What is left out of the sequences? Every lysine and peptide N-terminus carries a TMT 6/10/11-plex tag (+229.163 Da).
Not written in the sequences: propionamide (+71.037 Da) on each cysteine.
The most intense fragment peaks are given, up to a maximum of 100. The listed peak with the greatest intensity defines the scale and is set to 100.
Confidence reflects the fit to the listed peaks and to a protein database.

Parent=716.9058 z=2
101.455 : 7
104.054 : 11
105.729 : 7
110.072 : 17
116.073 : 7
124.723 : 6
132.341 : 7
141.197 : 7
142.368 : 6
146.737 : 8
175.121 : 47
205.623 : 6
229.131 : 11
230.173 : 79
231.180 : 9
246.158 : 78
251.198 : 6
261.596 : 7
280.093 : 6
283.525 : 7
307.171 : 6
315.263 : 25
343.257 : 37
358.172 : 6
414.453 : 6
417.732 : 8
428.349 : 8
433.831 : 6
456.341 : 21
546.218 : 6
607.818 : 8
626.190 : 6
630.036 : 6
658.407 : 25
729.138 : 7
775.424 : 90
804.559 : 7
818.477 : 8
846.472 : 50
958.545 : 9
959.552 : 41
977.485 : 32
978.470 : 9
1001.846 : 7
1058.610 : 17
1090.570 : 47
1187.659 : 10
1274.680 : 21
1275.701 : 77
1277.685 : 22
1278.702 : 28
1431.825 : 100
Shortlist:
1. LLSDGMLVEAR, probability 99%
Modifications: only the fixed ones
Formula: C59[13C]4H110N15[15N]O19S
Calculated mass: 1431.7958 Da
Matched intensity: 59%
Backbone bonds with an ion: 8 of 10
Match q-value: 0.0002
From protein: Histone deacetylase 11 (Hdac11, Q91WA3)
Position in protein: 54-64
Species: Mus musculus
Order not fixed by the main ion series: S3-D4, G5-M6
Annotated peaks: 775.424 is y7 | 230.173 is intact tag | 246.158 is y2 | 846.472 is b6 | 1090.570 is y10 | 175.121 is y1 | 959.552 is b7 | 343.257 is b1 | 977.485 is y9 | 658.407 is b4 | 315.263 is a1 | 456.341 is b2 | 1058.610 is b8 | 104.054 is immonium M | 229.131 is y2-NH3 | 1187.659 is b9 | 428.349 is a2 | 818.477 is a6 | 358.172 is y3-NH3

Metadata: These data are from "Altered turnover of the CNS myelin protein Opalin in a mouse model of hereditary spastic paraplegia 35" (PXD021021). Taxon: Mus musculus. The sample: material: brain myelin; mixed conditions: wild type and FA2H knockout at 6, 13 and 17 months. Digestion: trypsin. Mass spectrometer used: LTQ Orbitrap Velos. Fragment m/z values are singly charged equivalents where a charge could be assigned, and as recorded otherwise.